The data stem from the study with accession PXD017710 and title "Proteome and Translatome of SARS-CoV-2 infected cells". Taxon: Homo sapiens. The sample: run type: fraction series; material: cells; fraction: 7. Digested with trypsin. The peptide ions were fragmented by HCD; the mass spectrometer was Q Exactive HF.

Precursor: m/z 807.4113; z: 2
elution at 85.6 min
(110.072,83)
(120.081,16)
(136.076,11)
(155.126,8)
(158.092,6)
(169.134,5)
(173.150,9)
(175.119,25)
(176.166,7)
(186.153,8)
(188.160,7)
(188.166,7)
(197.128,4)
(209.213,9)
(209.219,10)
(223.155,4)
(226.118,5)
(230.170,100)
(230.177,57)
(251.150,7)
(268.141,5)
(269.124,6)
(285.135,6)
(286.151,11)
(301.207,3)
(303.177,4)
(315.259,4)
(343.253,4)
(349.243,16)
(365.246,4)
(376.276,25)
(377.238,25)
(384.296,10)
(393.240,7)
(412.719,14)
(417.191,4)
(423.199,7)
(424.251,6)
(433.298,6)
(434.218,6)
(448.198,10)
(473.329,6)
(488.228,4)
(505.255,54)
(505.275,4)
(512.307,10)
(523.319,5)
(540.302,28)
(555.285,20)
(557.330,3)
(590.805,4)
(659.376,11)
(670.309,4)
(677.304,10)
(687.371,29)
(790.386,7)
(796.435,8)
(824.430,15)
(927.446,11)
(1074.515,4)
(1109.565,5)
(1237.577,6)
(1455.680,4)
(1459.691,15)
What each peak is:
- y1+ +R, 175.119
- y2+ +Q, 303.177
- y3+ +M, 434.218
- y4+ +A, 505.255
- y6+ +GD, 677.304
- y7+ +L, 790.386
- y8+ +H, 927.446
- y9+ +F, 1074.515
- y10+ +Y, 1237.577
- b1+ +[TMT6plex]-F, 377.238
- b2+ +Y, 540.302
- b3+ +F, 687.371
- b4+ +H, 824.430
- b7+ +LGD, 1109.565
- b7++, 555.285
- b8++ +A, 590.805
- y1-NH3+, 158.092
- y2-NH3+, 286.151
- y3-NH3+, 417.191
- y4-NH3+, 488.228
- a1+, 349.243
- a2+, 512.307
- a3+, 659.376
- a4+, 796.435
- HL-CO internal, 223.155
- HL internal, 251.150
- FH internal, 285.135
- HLGD internal, 423.199
- YFH internal, 448.198
- imm. H, 110.072
- imm. F, 120.081
- imm. Y, 136.076
- tag ion, 230.170
Top candidate: [TMT6plex]-FYFHLGDAMQR (prob. 0.99)
Modifications: a TMT 6/10/11-plex tag on the N-terminus; Chemical formula: C72[13C]4H109N18[15N]O18S; Share of listed intensity explained: 68%; Backbone bonds with an ion: 9 of 10; Order taken from the database: G6-D7